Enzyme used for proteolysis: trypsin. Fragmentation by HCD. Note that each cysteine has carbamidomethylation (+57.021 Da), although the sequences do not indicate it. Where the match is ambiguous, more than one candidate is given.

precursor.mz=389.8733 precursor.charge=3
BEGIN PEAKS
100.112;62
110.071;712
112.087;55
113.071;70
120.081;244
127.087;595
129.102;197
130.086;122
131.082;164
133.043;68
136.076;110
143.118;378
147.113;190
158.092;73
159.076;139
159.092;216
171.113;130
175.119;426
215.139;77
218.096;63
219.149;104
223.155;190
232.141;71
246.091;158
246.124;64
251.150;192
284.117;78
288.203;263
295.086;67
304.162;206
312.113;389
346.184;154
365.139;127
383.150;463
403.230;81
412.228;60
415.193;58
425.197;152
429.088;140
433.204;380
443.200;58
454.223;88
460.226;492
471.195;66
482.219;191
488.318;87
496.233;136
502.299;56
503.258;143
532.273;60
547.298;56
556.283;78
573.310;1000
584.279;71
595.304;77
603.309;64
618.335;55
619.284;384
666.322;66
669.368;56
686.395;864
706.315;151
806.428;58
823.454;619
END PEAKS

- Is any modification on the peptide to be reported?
  Yes. On the peptide: carbamylation on the N-terminus.

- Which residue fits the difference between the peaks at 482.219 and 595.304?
  Measured gap 113.085 versus residue mass 113.084: a match to leucine or isoleucine (L/I).

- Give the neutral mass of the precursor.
  First m/z − 1.00728, then × 3: 1166.598 Da.

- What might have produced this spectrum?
  1. [Carbamyl]-VAMHILNNGR, probability 99%

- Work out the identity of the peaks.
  {"110.071": "imm H", "112.087": "imm R-NH3", "158.092": "y1-NH3", "175.119": "y1", "223.155": "int. HI-CO", "232.141": "y2", "251.150": "int. HI", "346.184": "y3", "412.228": "y7²⁺", "443.200": "y4-NH3", "454.223": "a4", "460.226": "y4", "482.219": "b4", "556.283": "y5-NH3", "573.310": "y5", "595.304": "b5", "669.368": "y6-NH3", "686.395": "y6", "806.428": "y7-NH3", "823.454": "y7"}

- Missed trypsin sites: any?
  There are none.

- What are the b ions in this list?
  b4 and b5.